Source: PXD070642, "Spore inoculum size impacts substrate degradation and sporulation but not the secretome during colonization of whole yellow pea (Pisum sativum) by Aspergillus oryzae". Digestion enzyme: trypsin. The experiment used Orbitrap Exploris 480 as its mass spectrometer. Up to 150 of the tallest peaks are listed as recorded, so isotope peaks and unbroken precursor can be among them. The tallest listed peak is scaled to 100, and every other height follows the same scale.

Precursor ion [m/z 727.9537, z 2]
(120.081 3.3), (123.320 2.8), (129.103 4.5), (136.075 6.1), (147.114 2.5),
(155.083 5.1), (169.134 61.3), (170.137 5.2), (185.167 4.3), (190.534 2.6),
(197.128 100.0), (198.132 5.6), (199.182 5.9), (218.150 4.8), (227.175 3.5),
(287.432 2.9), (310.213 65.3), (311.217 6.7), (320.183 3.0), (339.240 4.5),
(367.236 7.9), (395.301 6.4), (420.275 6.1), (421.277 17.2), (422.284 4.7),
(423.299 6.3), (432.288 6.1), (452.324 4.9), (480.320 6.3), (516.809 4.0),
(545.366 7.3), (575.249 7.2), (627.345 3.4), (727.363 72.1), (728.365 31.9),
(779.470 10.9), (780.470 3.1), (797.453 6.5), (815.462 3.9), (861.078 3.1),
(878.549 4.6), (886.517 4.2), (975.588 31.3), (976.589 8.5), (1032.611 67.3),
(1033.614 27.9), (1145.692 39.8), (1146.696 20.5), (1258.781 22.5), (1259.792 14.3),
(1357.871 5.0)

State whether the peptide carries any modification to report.
No, nothing to report.

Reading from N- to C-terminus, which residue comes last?
That is lysine (K).

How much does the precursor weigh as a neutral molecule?
M = (m/z − 1.00728) × 2 = 1453.893 Da.

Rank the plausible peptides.
PVILGPVSFLTLAK
Chance of being right: 0.99

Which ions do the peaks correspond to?
b2 = 197.128; y10 = 1032.611; b3 = 310.213; a2 = 169.134; y11 = 1145.692; y9 = 975.588; y10 isotope = 1033.614; y12 = 1258.781; y11 isotope = 1146.696; y12 isotope = 1259.792; y7 = 779.470; y9 isotope = 976.589; internal LGPV = 367.236; y5 = 545.366; b3 isotope = 311.217; a4 = 395.301; b4 = 423.299; b5 = 480.320; y4 = 432.288; internal IL-CO = 199.182; b2 isotope = 198.132; a2 isotope = 170.137; internal GP = 155.083; a5 = 452.324; y2 = 218.150; y8 = 878.549; y1-H2O = 129.103; y10++ = 516.809; internal IL = 227.175; imm F = 120.081; y7 isotope = 780.470; y1 = 147.114

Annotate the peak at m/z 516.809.
It is y10++ at m/z 516.809: the last 10 residues (GPVSFLTLAK), charge 2+.